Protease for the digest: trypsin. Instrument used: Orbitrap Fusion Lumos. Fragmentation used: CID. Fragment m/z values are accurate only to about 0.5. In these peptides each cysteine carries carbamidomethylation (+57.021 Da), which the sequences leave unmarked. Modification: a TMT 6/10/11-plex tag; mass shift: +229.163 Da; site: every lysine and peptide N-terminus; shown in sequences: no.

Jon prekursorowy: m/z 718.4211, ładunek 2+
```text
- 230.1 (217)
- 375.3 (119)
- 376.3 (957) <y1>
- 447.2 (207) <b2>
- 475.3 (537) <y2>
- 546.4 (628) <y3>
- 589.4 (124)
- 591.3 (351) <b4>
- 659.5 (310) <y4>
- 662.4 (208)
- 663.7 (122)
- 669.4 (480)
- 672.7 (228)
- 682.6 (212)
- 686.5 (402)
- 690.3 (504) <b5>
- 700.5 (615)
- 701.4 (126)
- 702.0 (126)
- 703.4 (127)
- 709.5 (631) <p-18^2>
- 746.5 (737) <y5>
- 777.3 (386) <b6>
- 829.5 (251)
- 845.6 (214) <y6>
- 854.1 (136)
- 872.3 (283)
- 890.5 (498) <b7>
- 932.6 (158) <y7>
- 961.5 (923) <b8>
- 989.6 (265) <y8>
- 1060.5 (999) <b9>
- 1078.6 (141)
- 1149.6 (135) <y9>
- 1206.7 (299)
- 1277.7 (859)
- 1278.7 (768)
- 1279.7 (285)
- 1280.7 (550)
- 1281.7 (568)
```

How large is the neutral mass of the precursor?
Neutral mass: 1434.828 Da; formula: (m/z − 1.00728) × 2.

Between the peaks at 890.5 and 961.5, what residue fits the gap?
The match is alanine (A): gap 71.0, residue mass 71.0.

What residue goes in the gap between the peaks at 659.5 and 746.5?
The interval measures 87.0 and matches serine (S), residue mass 87.0.

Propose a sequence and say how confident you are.
GCGSVSLAVK [99%]

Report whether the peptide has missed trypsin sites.
The peptide contains none.

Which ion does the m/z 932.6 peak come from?
Identity of m/z 932.6: y7 - the last 7 residues (SVSLAVK), charge 1+.

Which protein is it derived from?
Sacsin (SACS, Q9NZJ4), residues 2270 to 2279.

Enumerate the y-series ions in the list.
y1, y2, y3, y4, y5, y6, y7, y8 and y9.